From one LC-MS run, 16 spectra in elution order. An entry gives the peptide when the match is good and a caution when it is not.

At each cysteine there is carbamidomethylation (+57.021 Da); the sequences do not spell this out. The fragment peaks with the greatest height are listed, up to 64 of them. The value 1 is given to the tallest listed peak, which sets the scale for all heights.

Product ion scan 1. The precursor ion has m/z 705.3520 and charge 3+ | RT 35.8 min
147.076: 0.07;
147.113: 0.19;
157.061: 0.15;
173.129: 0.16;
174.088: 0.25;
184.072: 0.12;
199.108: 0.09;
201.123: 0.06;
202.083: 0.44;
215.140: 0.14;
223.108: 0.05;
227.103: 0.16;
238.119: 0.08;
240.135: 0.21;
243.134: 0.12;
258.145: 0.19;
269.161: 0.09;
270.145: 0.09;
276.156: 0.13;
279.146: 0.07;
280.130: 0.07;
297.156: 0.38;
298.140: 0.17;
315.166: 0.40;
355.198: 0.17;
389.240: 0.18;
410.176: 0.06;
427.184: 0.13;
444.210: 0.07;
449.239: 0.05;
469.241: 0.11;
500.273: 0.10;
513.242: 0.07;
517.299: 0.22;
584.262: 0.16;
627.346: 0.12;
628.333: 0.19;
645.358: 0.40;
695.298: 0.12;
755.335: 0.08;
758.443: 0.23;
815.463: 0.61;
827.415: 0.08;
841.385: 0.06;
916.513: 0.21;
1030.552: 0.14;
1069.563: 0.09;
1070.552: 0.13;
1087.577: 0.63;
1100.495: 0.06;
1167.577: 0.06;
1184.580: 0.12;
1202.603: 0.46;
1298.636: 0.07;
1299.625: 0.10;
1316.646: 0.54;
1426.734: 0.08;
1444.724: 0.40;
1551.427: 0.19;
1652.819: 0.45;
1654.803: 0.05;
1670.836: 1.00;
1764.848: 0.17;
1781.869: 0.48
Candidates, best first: {"NSIEPEKNN(deam)GNTGIQQLEK": "95%"}
PTMs: deamidation on N9 | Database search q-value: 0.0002
Annotation: 147.11 (y1) | 173.13 (int. SI-CO) | 174.09 (a2) | 184.07 (b2-H2O) | 199.11 (int. EP-CO) | 201.12 (int. SI) | 202.08 (b2) | 215.14 (int. IE-CO) | 227.10 (int. EP) | 243.13 (int. IE) | 258.15 (y2-H2O) | 276.16 (y2) | 297.16 (b3-H2O) | 298.14 (b3-NH3) | 315.17 (b3) | 355.20 (int. PEK) | 389.24 (y3) | 427.18 (b4-NH3) | 444.21 (b4) | 469.24 (int. PEKN) | 500.27 (y4-NH3) | 517.30 (y4) | 627.35 (y5-H2O) | 628.33 (y5-NH3) | 645.36 (y5) | 758.44 (y6) | 815.46 (y7) | 827.42 (y15-NH3 2+) | 916.51 (y8) | 1030.55 (y9) | 1069.56 (y10-H2O) | 1070.55 (y10-NH3) | 1087.58 (y10) | 1202.60 (y11) | 1298.64 (y12-H2O) | 1299.63 (y12-NH3) | 1316.65 (y12) | 1426.73 (y13-H2O) | 1652.82 (y15-H2O) | 1670.84 (y15) | 1781.87 (y16-H2O)

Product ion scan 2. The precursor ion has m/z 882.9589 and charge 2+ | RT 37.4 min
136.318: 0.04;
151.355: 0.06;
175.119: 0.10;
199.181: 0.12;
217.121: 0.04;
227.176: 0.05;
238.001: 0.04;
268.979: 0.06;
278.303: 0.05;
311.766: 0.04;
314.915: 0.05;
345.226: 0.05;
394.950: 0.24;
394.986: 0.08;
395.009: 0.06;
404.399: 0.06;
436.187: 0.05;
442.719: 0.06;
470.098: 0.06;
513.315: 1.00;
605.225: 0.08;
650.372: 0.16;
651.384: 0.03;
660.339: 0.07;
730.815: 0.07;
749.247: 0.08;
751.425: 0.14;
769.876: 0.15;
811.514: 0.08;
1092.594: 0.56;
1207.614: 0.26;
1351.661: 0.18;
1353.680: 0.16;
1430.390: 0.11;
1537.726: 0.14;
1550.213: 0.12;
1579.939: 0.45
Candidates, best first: {"ILGEGSN(deam)GGNITHPAAVR via the M+1 peak": "90%"}
PTMs: deamidation on N7
Annotation: 175.12 (y1) | 199.18 (a2) | 227.18 (b2) | 345.23 (y3) | 513.32 (y5) | 650.37 (y6) | 751.43 (y7) | 1092.59 (y11) | 1207.61 (y12) | 1351.66 (y14) | 1537.73 (y16)

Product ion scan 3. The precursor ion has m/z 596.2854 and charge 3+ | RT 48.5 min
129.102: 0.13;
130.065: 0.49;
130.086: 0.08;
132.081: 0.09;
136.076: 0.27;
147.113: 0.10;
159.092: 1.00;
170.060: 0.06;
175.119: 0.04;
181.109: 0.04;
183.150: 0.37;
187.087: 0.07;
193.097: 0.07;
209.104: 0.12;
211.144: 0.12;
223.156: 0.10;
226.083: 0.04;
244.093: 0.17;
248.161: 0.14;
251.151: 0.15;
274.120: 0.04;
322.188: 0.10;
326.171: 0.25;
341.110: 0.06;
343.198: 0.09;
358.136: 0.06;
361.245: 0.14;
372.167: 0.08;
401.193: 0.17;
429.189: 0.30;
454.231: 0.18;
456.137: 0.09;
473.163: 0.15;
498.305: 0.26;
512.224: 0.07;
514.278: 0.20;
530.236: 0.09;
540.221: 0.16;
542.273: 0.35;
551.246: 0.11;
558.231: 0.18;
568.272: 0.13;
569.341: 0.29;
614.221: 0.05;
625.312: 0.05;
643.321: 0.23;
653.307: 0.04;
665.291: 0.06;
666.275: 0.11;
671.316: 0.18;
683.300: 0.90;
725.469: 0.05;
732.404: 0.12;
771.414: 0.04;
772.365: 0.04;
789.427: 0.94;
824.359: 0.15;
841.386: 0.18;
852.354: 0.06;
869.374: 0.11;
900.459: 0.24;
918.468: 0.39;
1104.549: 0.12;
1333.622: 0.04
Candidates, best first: {"PLDQNDWEGYAHITK": "99%"}
PTMs: none | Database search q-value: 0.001
Annotation: 129.10 (y1-H2O) | 130.09 (y1-NH3) | 136.08 (Imm-Y) | 147.11 (y1) | 159.09 (Imm-W) | 181.11 (int. AH-CO) | 183.15 (a2) | 209.10 (int. AH) | 211.14 (b2) | 223.16 (int. HI-CO) | 244.09 (int. DQ) | 248.16 (y2) | 251.15 (int. HI) | 322.19 (int. AHI) | 326.17 (b3) | 358.14 (int. DQN) | 361.25 (y3) | 372.17 (int. YAH) | 429.19 (int. GYAH) | 454.23 (b4) | 473.16 (int. DQND) | 498.31 (y4) | 551.25 (b5-NH3) | 568.27 (b5) | 569.34 (y5) | 665.29 (b6-H2O) | 666.28 (b6-NH3) | 683.30 (b6) | 732.40 (y6) | 771.41 (y7-H2O) | 789.43 (y7) | 841.39 (a7) | 852.35 (b7-NH3) | 869.37 (b7) | 900.46 (y8-H2O) | 918.47 (y8) | 1104.55 (y9) | 1333.62 (y11)

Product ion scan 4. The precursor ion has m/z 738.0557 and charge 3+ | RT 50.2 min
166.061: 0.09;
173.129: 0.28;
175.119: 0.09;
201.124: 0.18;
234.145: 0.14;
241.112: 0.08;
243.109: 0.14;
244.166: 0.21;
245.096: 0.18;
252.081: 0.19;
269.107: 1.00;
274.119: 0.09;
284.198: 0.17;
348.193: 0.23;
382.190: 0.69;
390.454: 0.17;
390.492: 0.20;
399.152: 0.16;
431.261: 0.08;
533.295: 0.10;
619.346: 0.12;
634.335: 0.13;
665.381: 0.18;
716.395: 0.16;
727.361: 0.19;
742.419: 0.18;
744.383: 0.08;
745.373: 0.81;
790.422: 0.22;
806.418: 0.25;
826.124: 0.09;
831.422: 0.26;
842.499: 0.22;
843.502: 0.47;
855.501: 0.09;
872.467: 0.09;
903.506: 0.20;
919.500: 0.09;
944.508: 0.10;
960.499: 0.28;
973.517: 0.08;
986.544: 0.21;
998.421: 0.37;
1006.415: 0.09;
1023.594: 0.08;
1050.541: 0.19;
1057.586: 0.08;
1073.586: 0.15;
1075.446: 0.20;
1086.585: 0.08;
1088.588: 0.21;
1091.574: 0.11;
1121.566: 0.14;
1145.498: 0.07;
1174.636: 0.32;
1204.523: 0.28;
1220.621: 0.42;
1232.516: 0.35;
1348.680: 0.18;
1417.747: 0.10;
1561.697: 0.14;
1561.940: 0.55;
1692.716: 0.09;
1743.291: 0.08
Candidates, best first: {"MHILGIMNQTISKPN(deam)ADISK": "90%"}
PTMs: deamidation on N15 | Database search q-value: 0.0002
Annotation: 234.15 (y2) | 241.11 (a2) | 269.11 (b2) | 284.20 (int. ILG) | 382.19 (b3) | 399.15 (int. PN(deam)AD) | 533.30 (y5) | 665.38 (b6) | 727.36 (y7-H2O) | 745.37 (y7) | 831.42 (b15-H2O 2+) | 960.50 (y9) | 1073.59 (y10) | 1121.57 (b10-H2O) | 1174.64 (y11)

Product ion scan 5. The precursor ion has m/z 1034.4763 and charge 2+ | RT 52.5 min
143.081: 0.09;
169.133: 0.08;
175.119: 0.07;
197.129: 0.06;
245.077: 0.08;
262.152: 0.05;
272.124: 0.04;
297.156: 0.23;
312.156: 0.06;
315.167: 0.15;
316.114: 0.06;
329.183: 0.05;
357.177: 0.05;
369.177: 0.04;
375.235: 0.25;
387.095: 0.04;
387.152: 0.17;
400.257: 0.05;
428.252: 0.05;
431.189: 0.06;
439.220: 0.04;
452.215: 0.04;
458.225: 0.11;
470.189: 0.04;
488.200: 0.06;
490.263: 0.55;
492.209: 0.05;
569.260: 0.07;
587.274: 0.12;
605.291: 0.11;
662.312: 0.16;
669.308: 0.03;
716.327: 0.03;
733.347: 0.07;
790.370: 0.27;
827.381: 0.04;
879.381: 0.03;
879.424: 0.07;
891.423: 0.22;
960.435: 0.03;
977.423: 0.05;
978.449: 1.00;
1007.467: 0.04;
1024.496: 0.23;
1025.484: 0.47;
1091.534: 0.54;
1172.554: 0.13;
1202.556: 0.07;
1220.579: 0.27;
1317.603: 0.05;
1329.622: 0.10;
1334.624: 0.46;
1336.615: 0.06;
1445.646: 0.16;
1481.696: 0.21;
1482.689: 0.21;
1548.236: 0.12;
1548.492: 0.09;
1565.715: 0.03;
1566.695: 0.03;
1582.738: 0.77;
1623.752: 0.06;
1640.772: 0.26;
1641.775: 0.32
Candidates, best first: {"AAEDVTFNEISTGAGN(deam)DISR": "99%"}
PTMs: deamidation on N16 | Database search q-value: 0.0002
Annotation: 143.08 (b2) | 175.12 (y1) | 245.08 (int. ED) | 262.15 (y2) | 272.12 (b3) | 316.11 (int. AED) | 357.18 (int. NEI) | 375.24 (y3) | 387.15 (b4) | 490.26 (y4) | 492.21 (int. TFNE) | 569.26 (b6-H2O) | 587.27 (b6) | 605.29 (y5) | 662.31 (y6) | 716.33 (b7-H2O) | 733.35 (y7) | 790.37 (y8) | 891.42 (y9) | 960.44 (y10-H2O) | 977.42 (b9) | 978.45 (y10) | 1091.53 (y11) | 1202.56 (y12-H2O) | 1220.58 (y12) | 1317.60 (b13-H2O) | 1334.62 (y13) | 1445.65 (b15-H2O) | 1481.70 (y14) | 1482.69 (y14 M+1) | 1565.72 (y15-NH3) | 1582.74 (y15)

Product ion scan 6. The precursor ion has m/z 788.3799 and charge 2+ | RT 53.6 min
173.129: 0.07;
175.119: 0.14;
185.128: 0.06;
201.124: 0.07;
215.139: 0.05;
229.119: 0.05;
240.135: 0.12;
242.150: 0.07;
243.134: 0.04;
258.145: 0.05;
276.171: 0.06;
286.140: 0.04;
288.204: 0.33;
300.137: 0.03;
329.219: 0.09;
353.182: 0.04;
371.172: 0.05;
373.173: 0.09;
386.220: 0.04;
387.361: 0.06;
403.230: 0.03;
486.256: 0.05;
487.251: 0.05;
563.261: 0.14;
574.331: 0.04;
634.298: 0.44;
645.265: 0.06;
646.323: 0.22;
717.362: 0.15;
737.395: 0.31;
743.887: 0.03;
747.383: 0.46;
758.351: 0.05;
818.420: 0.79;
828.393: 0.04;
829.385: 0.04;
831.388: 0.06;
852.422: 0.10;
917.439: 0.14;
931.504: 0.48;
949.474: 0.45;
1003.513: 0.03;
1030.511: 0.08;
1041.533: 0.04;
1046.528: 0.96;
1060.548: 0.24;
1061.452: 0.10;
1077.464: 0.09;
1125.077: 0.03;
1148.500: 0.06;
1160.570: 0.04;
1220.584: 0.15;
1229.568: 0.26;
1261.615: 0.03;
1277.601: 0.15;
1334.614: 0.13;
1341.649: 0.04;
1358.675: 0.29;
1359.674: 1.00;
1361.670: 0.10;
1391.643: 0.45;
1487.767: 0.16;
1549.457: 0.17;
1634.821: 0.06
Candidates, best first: {"ALGGGCELALACDIR": "90%"}
PTMs: only the fixed ones | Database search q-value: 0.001
Annotation: 175.12 (y1) | 185.13 (b2) | 201.12 (int. DI-CO) | 215.14 (int. EL-CO) | 229.12 (int. DI) | 242.15 (b3) | 243.13 (int. EL) | 288.20 (y2) | 403.23 (y3) | 563.26 (y4) | 634.30 (y5) | 645.27 (b7) | 747.38 (y6) | 758.35 (b8) | 818.42 (y7) | 829.39 (b9) | 931.50 (y8) | 1060.55 (y9) | 1220.58 (y10) | 1277.60 (y11) | 1334.61 (y12) | 1391.64 (y13)

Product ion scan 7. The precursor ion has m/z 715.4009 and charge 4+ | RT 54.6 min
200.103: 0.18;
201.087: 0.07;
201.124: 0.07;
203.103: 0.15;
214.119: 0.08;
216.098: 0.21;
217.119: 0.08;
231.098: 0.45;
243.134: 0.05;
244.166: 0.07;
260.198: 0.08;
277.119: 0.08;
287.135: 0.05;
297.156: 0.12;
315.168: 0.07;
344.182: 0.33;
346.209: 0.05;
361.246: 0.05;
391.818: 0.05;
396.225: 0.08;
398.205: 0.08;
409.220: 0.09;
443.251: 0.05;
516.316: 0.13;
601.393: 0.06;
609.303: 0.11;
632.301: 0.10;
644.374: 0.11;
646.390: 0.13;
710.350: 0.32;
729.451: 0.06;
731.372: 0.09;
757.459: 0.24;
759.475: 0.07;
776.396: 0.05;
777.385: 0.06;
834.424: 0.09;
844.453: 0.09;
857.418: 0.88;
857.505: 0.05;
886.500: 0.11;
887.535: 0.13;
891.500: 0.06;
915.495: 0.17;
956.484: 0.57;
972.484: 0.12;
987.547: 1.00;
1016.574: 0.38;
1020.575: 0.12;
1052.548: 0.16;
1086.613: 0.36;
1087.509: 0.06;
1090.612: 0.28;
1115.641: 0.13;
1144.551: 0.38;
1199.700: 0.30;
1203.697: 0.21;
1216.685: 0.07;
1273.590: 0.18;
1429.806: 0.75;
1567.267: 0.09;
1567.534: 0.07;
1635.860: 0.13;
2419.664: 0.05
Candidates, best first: {"NTAIEQ(deam)LKKPIMEGVLSADKNTITIK via the M+2 peak": "65%", "NTAIEQLKKPIMEGVLSADKNTITIK via the M+3 peak": "25%"}
A deamidated peptide is hard to tell from a heavier isotope of the unmodified one.
Annotation (first sequence): 216.10 (b2) | 260.20 (y2) | 287.14 (b3) | 361.25 (y3) | 1090.61 (y10) | 1203.70 (y11)

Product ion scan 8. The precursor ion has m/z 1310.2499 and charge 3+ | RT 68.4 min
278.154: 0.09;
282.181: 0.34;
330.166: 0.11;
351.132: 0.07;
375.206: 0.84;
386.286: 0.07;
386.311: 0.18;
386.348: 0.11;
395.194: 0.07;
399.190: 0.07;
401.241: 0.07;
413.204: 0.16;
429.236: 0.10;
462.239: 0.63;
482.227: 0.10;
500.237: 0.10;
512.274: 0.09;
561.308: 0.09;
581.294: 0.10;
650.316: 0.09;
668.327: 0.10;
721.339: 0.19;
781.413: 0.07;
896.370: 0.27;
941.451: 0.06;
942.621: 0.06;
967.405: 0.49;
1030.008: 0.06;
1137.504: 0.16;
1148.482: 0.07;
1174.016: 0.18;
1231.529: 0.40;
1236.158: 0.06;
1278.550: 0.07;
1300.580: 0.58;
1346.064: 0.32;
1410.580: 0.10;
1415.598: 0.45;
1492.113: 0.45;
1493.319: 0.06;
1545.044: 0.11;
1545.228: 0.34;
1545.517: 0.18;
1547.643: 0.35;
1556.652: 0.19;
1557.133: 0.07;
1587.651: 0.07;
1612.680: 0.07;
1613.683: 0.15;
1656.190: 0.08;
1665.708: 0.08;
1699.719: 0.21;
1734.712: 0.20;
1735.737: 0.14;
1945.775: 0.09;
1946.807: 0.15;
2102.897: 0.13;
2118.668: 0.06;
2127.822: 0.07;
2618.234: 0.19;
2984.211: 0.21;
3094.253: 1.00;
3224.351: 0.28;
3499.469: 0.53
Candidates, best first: {"VSIQTSSIQYEN(deam)DDLMRPEFGDDYGIACCVSPMK via the M+2 peak": "90%"}
PTMs: deamidation on N12
Annotation: 278.15 (y2) | 282.18 (b3-H2O) | 375.21 (y3) | 462.24 (y4) | 512.27 (b5-NH3) | 561.31 (y5) | 721.34 (y6) | 1346.06 (y23 2+) | 1410.58 (y24 2+) | 1492.11 (y25 2+) | 1547.64 (y26-NH3 2+) | 1612.68 (y27 2+) | 1656.19 (y28 2+) | 1699.72 (y29 2+) | 3094.25 (y26-NH3) | 3224.35 (y27) | 3499.47 (y30)

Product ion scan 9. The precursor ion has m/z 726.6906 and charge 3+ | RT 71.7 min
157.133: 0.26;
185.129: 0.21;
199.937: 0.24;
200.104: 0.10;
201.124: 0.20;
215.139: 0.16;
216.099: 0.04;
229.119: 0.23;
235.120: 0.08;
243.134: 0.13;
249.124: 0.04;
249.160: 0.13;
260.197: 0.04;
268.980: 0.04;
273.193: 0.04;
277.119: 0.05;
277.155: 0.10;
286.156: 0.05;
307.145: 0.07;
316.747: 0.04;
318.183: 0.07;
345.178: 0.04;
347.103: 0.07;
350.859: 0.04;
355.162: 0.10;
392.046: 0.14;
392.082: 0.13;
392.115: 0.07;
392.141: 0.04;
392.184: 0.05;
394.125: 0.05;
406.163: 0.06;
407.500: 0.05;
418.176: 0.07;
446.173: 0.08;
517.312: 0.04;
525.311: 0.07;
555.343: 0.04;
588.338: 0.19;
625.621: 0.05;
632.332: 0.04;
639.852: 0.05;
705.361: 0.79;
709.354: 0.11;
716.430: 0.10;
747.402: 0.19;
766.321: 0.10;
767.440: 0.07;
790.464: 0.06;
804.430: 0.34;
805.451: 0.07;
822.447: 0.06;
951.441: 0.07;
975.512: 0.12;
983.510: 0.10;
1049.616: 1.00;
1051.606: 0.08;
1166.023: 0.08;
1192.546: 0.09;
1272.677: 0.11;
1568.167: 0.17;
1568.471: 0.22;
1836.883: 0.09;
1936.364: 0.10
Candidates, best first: {"VEYLGFIYDDSAVGECVIK via the M+1 peak": "90%"}
PTMs: only the fixed ones | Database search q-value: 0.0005
Annotation: 201.12 (a2) | 229.12 (b2) | 260.20 (y2) | 318.18 (int. LGF) | 347.10 (int. GEC) | 392.18 (b3) | 394.13 (int. YDD) | 446.17 (int. VGEC) | 705.36 (y6) | 709.35 (b6) | 804.43 (y7) | 822.45 (b7) | 1192.55 (y11)

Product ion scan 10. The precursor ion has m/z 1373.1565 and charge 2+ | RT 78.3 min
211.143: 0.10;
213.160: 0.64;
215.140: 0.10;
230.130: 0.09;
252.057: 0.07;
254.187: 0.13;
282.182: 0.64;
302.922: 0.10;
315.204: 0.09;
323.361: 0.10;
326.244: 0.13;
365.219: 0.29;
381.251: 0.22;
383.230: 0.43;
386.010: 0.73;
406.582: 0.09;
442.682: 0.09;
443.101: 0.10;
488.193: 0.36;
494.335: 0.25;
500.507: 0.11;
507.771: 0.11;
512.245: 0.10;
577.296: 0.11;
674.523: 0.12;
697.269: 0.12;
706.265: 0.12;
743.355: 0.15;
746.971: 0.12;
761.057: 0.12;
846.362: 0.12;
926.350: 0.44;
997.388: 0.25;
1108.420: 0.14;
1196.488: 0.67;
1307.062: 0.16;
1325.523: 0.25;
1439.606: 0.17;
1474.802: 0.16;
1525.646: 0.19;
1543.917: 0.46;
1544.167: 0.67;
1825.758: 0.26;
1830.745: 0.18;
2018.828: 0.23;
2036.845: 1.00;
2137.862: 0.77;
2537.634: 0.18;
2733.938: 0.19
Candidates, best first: {"VLIPAITPDWNSLEAQAGYSMHSGGM": "90%"}
PTMs: none | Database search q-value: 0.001
Annotation: 213.16 (b2) | 282.18 (int. IPA) | 326.24 (b3) | 383.23 (int. PAIT) | 488.19 (y5) | 494.34 (b5) | 706.27 (y7) | 926.35 (y9) | 997.39 (y10) | 1108.42 (y11-NH3) | 1196.49 (y12) | 1325.52 (y13) | 1525.65 (y15) | 1825.76 (y17)

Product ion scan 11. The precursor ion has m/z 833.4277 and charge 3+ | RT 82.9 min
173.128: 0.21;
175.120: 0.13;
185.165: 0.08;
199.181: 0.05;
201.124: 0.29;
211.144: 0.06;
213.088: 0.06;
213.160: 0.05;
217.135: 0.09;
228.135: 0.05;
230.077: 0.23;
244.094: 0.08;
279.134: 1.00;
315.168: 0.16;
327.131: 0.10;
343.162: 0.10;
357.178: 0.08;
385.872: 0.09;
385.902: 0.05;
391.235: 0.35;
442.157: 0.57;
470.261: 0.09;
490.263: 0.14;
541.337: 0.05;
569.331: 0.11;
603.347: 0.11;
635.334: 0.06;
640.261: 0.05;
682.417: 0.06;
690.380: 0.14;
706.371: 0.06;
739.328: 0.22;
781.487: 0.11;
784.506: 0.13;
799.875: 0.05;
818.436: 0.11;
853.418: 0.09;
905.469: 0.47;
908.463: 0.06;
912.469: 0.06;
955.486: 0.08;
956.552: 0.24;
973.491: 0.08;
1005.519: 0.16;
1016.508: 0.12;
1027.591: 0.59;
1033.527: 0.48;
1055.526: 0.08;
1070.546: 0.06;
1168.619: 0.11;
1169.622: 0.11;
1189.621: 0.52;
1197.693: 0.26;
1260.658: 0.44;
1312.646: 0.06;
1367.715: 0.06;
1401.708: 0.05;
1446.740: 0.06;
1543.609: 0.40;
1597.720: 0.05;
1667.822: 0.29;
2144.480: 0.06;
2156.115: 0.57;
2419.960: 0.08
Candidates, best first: {"N(deam)GGIFVDIIRDEAHDAGLNVPFK": "40%"}
Annotation: 230.08 (b3) | 315.17 (a4) | 343.16 (b4) | 391.24 (y3) | 955.49 (y17 2+) | 1168.62 (y11) | 1169.62 (y11 M+1) | 1312.65 (b12-H2O) | 1401.71 (b13) | 2156.12 (y19)

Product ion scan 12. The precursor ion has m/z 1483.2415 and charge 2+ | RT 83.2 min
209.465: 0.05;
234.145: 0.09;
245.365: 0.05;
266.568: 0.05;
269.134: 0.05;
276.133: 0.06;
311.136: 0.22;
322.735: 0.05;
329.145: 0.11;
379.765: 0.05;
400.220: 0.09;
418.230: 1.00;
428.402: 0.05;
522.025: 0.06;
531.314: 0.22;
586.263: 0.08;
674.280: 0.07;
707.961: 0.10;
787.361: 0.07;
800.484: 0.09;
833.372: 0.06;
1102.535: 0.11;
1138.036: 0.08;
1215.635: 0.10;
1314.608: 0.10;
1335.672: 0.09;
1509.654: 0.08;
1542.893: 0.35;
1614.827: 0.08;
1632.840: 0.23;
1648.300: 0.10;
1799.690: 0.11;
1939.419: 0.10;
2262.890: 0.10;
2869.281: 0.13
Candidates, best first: {"EAQFQLGSGWDIPSISFADDGVIIPSSK via the M+1 peak": "90%"}
PTMs: none | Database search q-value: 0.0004
Annotation: 234.15 (y2) | 276.13 (int. QF) | 311.14 (b3-H2O) | 329.15 (b3) | 400.22 (y4-H2O) | 418.23 (y4) | 531.31 (y5) | 586.26 (b5-H2O) | 800.48 (y8) | 1314.61 (b12-H2O) | 1335.67 (y13) | 1614.83 (y16-H2O) | 1632.84 (y16)

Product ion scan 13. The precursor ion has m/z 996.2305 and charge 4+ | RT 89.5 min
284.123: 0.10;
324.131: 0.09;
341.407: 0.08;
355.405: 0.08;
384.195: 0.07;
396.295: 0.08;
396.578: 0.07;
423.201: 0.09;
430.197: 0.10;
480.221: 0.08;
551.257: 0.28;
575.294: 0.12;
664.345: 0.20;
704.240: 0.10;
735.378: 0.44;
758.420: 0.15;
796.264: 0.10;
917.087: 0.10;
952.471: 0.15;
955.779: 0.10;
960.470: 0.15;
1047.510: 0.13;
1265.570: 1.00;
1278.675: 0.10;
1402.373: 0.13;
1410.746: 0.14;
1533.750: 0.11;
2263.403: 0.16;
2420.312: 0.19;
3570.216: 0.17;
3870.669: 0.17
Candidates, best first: {"AHDVGAIAIVDSAQAIMHAPQNVSELDCDFMVFSGHK via the M+1 peak": "55%"}
Annotation: 324.13 (b3) | 423.20 (b4) | 430.20 (int. NVSE) | 480.22 (b5) | 551.26 (b6) | 575.29 (y5) | 664.35 (b7) | 735.38 (b8) | 952.47 (y8)

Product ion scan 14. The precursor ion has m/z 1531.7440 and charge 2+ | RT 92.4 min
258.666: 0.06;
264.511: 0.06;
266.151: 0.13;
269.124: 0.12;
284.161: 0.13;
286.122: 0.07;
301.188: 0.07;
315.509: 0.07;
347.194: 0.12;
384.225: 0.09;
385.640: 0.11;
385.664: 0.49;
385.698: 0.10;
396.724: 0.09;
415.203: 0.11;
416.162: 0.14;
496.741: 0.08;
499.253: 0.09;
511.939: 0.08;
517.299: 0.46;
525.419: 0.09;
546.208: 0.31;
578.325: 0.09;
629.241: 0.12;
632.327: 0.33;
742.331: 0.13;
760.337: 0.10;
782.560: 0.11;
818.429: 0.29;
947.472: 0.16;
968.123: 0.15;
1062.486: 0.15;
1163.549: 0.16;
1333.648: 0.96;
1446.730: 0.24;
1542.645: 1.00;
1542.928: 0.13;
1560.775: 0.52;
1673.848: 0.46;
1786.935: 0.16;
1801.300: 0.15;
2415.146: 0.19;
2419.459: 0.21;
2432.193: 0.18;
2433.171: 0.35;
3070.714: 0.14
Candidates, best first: {"SGAPVSMPGMMETILNLGLTDESVN(deam)GLAEK": "90%"}
PTMs: deamidation on N25 | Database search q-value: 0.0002
Annotation: 266.15 (int. PVS-H2O) | 284.16 (int. PVS) | 286.12 (int. MPG) | 347.19 (y3) | 415.20 (int. PVSM) | 499.25 (b6) | 517.30 (y5) | 546.21 (int. PGMME) | 632.33 (y6) | 818.43 (y8) | 947.47 (y9) | 1062.49 (y10) | 1163.55 (y11) | 1333.65 (y13) | 1446.73 (y14) | 1560.78 (y15) | 1673.85 (y16) | 1786.94 (y17) | 2415.15 (y23-H2O) | 2433.17 (y23)

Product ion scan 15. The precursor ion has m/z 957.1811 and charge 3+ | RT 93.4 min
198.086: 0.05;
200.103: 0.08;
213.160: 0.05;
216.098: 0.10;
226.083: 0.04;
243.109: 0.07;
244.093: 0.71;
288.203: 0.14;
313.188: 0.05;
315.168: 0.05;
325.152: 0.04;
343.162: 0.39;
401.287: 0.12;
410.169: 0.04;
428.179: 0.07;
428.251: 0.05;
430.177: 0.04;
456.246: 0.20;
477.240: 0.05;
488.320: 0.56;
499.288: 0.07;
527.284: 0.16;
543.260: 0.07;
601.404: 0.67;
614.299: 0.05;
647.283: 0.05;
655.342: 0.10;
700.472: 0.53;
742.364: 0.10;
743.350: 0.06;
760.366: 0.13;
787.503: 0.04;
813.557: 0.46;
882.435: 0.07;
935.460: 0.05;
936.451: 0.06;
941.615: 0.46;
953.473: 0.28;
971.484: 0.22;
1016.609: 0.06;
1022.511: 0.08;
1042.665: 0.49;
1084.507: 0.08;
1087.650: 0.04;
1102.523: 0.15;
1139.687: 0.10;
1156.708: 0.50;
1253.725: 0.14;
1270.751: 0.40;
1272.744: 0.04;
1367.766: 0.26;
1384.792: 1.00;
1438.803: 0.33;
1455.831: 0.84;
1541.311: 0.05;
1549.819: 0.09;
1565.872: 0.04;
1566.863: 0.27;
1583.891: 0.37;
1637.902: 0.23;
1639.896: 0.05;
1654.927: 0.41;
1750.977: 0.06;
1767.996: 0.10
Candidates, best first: {"N(deam)QVLAQSGTAMLAQANNNTQLVLSLLR": "60%", "NQ(deam)VLAQSGTAMLAQANNNTQLVLSLLR": "35%"}
The fragments leave the site open.
Annotation (first sequence): 200.10 (int. AQ) | 213.16 (int. VL) | 216.10 (a2) | 226.08 (b2-H2O) | 244.09 (b2) | 288.20 (y2) | 313.19 (int. LAQ) | 315.17 (a3) | 325.15 (b3-H2O) | 343.16 (b3) | 401.29 (y3) | 428.25 (a4) | 456.25 (b4) | 488.32 (y4) | 499.29 (a5) | 527.28 (b5) | 601.40 (y5) | 655.34 (b6) | 700.47 (y6) | 813.56 (y7) | 882.44 (b9-H2O) | 941.62 (y8) | 953.47 (b10-H2O) | 971.48 (b10) | 1042.67 (y9) | 1084.51 (b11-H2O) | 1102.52 (b11) | 1139.69 (y10-NH3) | 1156.71 (y10) | 1253.73 (y11-NH3) | 1270.75 (y11) | 1367.77 (y12-NH3) | 1384.79 (y12) | 1438.80 (y13-NH3) | 1455.83 (y13) | 1565.87 (y14-H2O) | 1566.86 (y14-NH3) | 1583.89 (y14) | 1637.90 (y15-NH3) | 1654.93 (y15) | 1750.98 (y16-NH3) | 1768.00 (y16)

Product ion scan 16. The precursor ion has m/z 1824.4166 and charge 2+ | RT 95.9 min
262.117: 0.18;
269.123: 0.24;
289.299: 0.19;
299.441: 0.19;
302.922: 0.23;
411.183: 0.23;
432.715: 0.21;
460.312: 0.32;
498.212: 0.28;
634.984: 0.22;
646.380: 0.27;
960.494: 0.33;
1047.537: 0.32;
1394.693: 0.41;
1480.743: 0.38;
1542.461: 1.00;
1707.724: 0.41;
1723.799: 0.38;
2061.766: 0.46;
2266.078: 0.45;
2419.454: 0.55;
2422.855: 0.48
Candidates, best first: {"LTENSFLSSAAFITINTINESAFQSANEADSLIK via the M+1 peak": "55%"}
Annotation: 460.31 (y4) | 646.38 (y6) | 960.49 (y9) | 1047.54 (y10) | 1480.74 (y14) | 1723.80 (y16) | 2266.08 (y21)

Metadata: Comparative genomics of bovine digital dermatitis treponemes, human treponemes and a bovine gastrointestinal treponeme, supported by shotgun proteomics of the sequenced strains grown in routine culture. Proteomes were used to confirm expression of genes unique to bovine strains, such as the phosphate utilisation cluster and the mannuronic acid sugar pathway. Sample details: organism: Treponema phagedenis; material: cell pellet. Digestion of the proteins employed trypsin. The instrument was Q Exactive.